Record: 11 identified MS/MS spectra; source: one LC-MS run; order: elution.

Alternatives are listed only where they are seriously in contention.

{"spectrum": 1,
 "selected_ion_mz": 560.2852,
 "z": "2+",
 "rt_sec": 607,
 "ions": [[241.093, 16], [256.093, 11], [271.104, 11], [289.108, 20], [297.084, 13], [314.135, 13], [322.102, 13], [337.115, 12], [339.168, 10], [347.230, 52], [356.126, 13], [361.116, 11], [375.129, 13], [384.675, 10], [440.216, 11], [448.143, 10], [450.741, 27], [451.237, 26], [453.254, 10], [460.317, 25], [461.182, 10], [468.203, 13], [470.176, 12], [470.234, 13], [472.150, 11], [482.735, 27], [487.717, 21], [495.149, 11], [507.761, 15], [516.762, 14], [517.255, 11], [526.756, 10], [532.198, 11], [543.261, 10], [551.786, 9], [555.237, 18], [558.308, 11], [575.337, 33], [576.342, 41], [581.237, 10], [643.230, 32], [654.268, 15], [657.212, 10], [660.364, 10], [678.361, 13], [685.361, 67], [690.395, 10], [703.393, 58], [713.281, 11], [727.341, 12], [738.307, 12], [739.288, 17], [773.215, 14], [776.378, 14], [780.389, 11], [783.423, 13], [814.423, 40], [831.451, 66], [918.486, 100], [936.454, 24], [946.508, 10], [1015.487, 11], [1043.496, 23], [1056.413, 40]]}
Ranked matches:
1. SNSQQDIISK	0.99
Intensity explained: 41%
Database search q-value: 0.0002
Neutral mass: 1118.556 Da
Peak annotations: b3-H2O = 271.104, y3 = 347.230, y8-H2O++ = 450.741, y8-NH3++ = 451.237, y4 = 460.317, y9-H2O++ = 507.761, y9++ = 516.762, y5-NH3 = 558.308, y5 = 575.337, b6-NH3 = 643.230, y6 = 703.393, y7-NH3 = 814.423, y7 = 831.451, y8 = 918.486, y9-NH3 = 1015.487

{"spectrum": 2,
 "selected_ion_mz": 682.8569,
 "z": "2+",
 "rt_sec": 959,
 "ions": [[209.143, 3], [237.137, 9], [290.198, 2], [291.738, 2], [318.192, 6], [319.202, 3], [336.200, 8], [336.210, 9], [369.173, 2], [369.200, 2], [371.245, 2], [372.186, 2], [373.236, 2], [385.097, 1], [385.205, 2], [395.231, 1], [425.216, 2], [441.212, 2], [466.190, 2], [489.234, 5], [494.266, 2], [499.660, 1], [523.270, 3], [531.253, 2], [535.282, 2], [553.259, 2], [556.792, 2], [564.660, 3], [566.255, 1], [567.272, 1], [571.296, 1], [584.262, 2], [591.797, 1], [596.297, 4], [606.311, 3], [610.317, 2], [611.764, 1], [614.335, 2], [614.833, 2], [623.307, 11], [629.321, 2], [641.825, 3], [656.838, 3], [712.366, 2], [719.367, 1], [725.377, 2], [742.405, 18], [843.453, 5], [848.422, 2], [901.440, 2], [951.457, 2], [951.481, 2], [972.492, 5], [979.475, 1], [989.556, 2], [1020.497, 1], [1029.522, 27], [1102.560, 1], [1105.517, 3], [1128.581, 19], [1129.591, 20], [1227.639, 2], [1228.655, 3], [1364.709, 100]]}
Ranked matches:
1. HVVGETPQEQLK	0.99
Intensity explained: 75%
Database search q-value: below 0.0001
Neutral mass: 1363.699 Da
Peak annotations: a2 = 209.143, b2 = 237.137, b3-H2O = 318.192, b3 = 336.200, VVGE internal = 385.205, b9++ = 489.234, b10++ = 553.259, PQEQL internal = 596.297, y11++ = 614.335, y11++ iso1 = 614.833, b6 = 623.307, y6-NH3 = 725.377, y6 = 742.405, y7 = 843.453, b8 = 848.422, y8 = 972.492, y9 = 1029.522, b10 = 1105.517, y10 = 1128.581, y10 iso1 = 1129.591, y11 = 1227.639, prec = 1364.709

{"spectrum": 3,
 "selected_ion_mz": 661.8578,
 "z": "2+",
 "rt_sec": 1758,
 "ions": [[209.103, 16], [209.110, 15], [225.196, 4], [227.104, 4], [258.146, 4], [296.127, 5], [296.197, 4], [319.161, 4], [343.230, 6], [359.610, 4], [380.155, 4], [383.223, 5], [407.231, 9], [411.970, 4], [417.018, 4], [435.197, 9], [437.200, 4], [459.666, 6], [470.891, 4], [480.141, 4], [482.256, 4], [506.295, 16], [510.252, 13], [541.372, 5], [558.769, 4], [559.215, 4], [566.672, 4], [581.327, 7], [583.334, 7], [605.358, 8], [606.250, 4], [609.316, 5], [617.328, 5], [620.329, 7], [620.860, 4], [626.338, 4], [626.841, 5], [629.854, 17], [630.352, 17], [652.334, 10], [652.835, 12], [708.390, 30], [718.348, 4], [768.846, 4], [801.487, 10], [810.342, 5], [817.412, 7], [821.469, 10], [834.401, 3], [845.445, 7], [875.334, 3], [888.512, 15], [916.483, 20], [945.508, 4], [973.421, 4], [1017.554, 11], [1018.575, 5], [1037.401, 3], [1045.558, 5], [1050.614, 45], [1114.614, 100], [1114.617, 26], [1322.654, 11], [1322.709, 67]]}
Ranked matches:
1. AHPESPVVVLM[+15.9949]K	0.99
Intensity explained: 49%
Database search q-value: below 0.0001
Neutral mass: 1321.701 Da
Peak annotations: b2 = 209.103, PVV internal = 296.197, y3-CH4SO = 343.230, y3 = 407.231, b4 = 435.197, y4 = 506.295, PESPV internal = 510.252, y5 = 605.358, y11-H2O++ = 617.328, y11++ = 626.338, y11++ iso1 = 626.841, prec-CH4SO++ = 629.854, prec-CH4SO++ iso1 = 630.352, b7 = 718.348, y7 = 801.487, b8 = 817.412, y8 = 888.512, b9 = 916.483, y9 = 1017.554, y10-CH4SO = 1050.614, y10 = 1114.617, prec = 1322.709

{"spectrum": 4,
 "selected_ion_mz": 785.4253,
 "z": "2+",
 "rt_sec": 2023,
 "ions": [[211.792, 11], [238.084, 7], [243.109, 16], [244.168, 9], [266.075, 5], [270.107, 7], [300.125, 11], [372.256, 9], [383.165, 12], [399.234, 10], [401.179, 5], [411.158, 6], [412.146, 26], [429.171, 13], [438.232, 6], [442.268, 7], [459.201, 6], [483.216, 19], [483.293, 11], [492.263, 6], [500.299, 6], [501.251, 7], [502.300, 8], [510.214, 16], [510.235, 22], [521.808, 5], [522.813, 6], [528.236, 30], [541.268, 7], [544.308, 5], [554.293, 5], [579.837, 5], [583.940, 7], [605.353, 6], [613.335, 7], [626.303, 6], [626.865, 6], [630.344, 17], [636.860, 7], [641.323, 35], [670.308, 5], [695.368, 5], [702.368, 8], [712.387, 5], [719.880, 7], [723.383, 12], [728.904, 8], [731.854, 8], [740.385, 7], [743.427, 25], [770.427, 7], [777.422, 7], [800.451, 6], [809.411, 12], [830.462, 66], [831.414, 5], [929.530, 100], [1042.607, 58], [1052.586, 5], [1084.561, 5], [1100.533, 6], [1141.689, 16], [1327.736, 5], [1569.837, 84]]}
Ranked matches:
1. GGQGEVIVSIEEKPK	0.99
Intensity explained: 69%
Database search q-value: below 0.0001
Neutral mass: 1568.836 Da
Peak annotations: b3 = 243.109, y2 = 244.168, b4 = 300.125, y3 = 372.256, a5 = 401.179, b5-H2O = 411.158, b5-NH3 = 412.146, b5 = 429.171, y4-H2O = 483.293, b6-H2O = 510.235, y9++ = 521.808, b6 = 528.236, y11-H2O++ = 626.865, y5 = 630.344, b7 = 641.323, b14++ = 712.387, y13-NH3++ = 719.880, b8 = 740.385, y6 = 743.427, b9-H2O = 809.411, y7 = 830.462, y8 = 929.530, y9 = 1042.607, y10 = 1141.689, y12 = 1327.736, prec = 1569.837

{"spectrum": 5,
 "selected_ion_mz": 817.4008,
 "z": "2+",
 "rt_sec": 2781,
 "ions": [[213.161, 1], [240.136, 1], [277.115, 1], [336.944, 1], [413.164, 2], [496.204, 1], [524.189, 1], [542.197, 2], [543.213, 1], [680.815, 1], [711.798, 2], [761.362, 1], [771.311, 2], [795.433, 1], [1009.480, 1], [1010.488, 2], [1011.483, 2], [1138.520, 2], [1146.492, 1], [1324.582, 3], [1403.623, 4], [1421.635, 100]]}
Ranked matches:
1. LVPGEEEQTFEVEK	0.90
Intensity explained: 89%
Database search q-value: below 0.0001
Neutral mass: 1632.787 Da
Peak annotations: b2 = 213.161, FE internal = 277.115, PGEE internal = 413.164, y8 = 1009.480, y8 iso1 = 1010.488, y8 iso2 = 1011.483, y9 = 1138.520, y11 = 1324.582, y12-H2O = 1403.623, y12 = 1421.635

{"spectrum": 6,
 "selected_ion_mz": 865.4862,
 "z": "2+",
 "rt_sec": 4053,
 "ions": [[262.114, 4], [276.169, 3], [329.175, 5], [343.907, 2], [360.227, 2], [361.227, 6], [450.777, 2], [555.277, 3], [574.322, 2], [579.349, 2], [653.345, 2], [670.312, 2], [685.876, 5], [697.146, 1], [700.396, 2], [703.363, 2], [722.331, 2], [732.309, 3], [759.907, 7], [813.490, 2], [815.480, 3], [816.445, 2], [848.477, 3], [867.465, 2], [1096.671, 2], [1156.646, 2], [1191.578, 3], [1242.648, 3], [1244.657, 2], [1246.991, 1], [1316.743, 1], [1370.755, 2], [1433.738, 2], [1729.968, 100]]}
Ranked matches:
1. LVFKPDLTLEEVQAK	0.90
Intensity explained: 67%
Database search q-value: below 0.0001
Neutral mass: 1728.958 Da
Peak annotations: b3 = 360.227, y5 = 574.322, y12++ = 685.876, b6 = 700.396, y6 = 703.363, b7 = 813.490, y7 = 816.445, b10 = 1156.646, y11 = 1242.648, y12 = 1370.755, prec = 1729.968

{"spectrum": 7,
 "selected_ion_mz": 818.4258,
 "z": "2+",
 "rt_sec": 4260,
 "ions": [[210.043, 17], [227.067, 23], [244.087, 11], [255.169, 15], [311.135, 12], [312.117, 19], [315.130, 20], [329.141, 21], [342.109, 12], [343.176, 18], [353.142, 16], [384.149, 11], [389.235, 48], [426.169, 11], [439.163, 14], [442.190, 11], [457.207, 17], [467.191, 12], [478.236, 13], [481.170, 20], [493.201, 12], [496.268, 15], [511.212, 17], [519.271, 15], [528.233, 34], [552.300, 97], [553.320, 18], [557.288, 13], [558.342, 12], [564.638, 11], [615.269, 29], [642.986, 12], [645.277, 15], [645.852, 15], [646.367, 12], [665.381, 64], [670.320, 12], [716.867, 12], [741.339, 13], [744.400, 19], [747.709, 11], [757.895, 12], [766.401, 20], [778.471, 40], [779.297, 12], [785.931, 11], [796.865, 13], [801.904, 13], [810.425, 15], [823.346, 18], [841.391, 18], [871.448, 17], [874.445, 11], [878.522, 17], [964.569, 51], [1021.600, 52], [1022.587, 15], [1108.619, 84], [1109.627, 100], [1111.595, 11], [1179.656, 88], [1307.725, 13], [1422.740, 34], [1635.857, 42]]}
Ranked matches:
1. NVDQASGSVLLYLEK	0.99
Intensity explained: 60%
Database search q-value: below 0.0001
Neutral mass: 1634.837 Da
Peak annotations: b3-H2O = 311.135, b3-NH3 = 312.117, DQA internal = 315.130, b3 = 329.141, y3 = 389.235, b4 = 457.207, b5-NH3 = 511.212, b5 = 528.233, y4 = 552.300, b6 = 615.269, y12-NH3++ = 645.852, y5 = 665.381, y6 = 778.471, y8 = 964.569, y9 = 1021.600, y10 = 1108.619, y10 iso1 = 1109.627, y11 = 1179.656, y12 = 1307.725, y13 = 1422.740, prec = 1635.857

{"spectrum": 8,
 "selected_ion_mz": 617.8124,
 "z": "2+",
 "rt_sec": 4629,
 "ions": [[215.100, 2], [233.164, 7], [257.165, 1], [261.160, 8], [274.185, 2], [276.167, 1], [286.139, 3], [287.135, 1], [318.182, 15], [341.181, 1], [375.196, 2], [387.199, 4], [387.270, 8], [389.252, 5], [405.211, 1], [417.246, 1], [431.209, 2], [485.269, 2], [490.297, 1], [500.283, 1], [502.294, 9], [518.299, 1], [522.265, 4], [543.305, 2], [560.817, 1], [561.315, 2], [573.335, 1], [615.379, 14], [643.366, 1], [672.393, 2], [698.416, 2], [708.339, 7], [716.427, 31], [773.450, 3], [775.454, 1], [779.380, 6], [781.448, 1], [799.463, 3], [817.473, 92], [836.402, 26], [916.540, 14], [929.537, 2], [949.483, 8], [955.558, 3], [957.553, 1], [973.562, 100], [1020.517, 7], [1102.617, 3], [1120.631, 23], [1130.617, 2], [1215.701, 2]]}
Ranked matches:
1. DVALGAWFEAR	0.90
Intensity explained: 15%
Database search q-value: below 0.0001
Neutral mass: 1233.610 Da
Peak annotations: b2 = 215.100, b3 = 286.139, y3 = 375.196, y4 = 522.265, y5 = 708.339, y6 = 779.380, y7 = 836.402, y8 = 949.483, y9 = 1020.517
Probably mixed in: IFGVTTLDIVR/2 at m/z 617.36, with b2 = 261.160, y2 = 274.185, b3 = 318.182, y3 = 387.270, b4 = 417.246, y4 = 502.294, y5 = 615.379, y6 = 716.427, y7 = 817.473, y8 = 916.540, y9 = 973.562, y10 = 1120.631

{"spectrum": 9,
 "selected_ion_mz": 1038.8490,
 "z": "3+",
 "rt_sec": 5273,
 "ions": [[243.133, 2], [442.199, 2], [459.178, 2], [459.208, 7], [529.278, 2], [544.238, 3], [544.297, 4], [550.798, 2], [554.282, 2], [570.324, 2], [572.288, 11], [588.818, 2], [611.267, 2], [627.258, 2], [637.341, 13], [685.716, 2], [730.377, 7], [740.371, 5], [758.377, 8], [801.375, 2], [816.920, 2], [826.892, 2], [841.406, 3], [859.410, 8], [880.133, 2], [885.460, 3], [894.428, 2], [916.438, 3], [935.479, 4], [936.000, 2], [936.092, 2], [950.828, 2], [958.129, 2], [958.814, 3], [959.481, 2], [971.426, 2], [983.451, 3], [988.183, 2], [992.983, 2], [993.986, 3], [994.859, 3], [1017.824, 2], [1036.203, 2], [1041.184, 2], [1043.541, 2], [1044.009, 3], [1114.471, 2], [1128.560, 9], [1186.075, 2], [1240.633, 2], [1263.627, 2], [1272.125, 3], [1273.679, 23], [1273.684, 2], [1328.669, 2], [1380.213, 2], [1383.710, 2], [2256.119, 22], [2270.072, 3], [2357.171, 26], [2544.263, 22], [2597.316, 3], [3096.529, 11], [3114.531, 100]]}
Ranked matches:
1. LEDTLWTGLTDTHVQMPM[+15.9949]AITAENLAVK	0.90
Intensity explained: 65%
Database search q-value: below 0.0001
Neutral mass: 3113.525 Da
Peak annotations: b2 = 243.133, b4 = 459.208, a5 = 544.297, b5-H2O = 554.282, b5 = 572.288, y11++ = 588.818, y12++ = 637.341, a6 = 730.377, b6-H2O = 740.371, b6 = 758.377, b7-H2O = 841.406, b7 = 859.410, b8 = 916.438, y17++ = 935.479, y18++ = 992.983, y21++ = 1128.560, b21++ = 1186.075, y23-NH3++ = 1263.627, y23++ = 1272.125, y12 = 1273.684, y24++ = 1328.669, y21 = 2256.119, b20 = 2270.072, y22 = 2357.171, prec = 3114.531

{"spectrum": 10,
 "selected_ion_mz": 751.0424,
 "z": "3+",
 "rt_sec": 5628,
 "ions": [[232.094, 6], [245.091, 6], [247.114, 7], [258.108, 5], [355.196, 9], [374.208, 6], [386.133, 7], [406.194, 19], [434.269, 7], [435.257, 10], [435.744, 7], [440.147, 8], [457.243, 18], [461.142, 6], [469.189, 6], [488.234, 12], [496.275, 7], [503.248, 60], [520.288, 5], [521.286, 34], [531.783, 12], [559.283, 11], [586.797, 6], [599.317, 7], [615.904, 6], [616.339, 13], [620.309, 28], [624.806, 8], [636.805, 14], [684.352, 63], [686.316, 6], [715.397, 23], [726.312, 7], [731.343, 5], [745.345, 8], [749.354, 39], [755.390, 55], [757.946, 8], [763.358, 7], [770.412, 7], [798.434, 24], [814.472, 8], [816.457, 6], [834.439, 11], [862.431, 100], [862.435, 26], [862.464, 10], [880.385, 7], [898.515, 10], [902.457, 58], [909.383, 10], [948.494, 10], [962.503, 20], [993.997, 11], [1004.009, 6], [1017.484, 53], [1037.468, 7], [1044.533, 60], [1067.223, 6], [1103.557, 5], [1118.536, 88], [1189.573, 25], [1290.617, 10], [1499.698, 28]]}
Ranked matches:
1. VM[+15.9949]PLYELVTATDFAYSSTVK	0.99
Intensity explained: 63%
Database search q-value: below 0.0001
Neutral mass: 2250.105 Da
Peak annotations: b2 = 247.114, PLY internal = 374.208, LYE internal = 406.194, b4 = 457.243, PLYE internal = 503.248, y5 = 521.286, b5 = 620.309, y12-H2O++ = 636.805, y6 = 684.352, PLYELV internal = 715.397, b6-H2O = 731.343, b6 = 749.354, y7 = 755.390, b7-CH4SO = 798.434, a7 = 834.439, b7 = 862.435, y8 = 902.457, y18-H2O++ = 993.997, y9 = 1017.484, b9-H2O = 1044.533, y10 = 1118.536, y11 = 1189.573, y12 = 1290.617

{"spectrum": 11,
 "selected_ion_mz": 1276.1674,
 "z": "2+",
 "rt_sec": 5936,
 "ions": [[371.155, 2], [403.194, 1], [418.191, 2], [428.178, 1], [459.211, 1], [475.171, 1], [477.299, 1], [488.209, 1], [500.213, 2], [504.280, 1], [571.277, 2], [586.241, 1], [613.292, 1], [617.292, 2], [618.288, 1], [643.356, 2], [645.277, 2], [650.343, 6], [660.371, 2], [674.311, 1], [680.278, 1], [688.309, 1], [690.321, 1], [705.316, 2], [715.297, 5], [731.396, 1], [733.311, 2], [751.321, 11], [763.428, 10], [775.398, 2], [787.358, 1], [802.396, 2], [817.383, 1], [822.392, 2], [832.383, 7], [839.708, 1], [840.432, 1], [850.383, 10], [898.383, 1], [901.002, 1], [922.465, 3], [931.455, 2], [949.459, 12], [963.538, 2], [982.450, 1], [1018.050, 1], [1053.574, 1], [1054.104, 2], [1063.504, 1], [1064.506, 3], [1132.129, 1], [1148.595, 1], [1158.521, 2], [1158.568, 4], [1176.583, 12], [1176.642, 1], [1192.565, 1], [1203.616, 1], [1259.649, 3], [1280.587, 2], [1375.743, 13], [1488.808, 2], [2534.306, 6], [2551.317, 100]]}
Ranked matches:
1. SSDGVASFVVNLPSEVTVLEFNIK	0.90
Intensity explained: 73%
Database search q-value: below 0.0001
Neutral mass: 2550.320 Da
Peak annotations: b5-H2O = 428.178, y4-NH3 = 504.280, b7-H2O = 586.241, y5 = 650.343, b8-H2O = 733.311, b8 = 751.321, y6 = 763.428, a9 = 822.392, b9-H2O = 832.383, b9 = 850.383, y16++ = 901.002, b10-H2O = 931.455, b10 = 949.459, y8 = 963.538, y18++ = 1018.050, y19++ = 1053.574, b11 = 1063.504, b12-H2O = 1158.568, b12 = 1176.583, y12 = 1375.743, y13 = 1488.808, prec = 2551.317

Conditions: The sample material stems from Bos taurus. The study compares the proteome of bovine embryos developed in vivo (recovered from superovulated, inseminated donors) with embryos produced in vitro, to assess the maternal contribution to early development. Pools of 4 grade-1 embryos at five stages (4-6 cell, 8-12 cell, morula, compact morula, blastocyst) were analysed by label-free quantitative nanoLC-MS/MS, with 3-4 pools per origin and stage. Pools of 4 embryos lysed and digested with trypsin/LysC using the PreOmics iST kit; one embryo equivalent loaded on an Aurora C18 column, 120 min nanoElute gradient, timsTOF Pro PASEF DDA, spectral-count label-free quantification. Conditions of this sample: material: pool of 4 embryos; time: 8-12 cell stage. The sample was digested using trypsin. The spectra were recorded on timsTOF.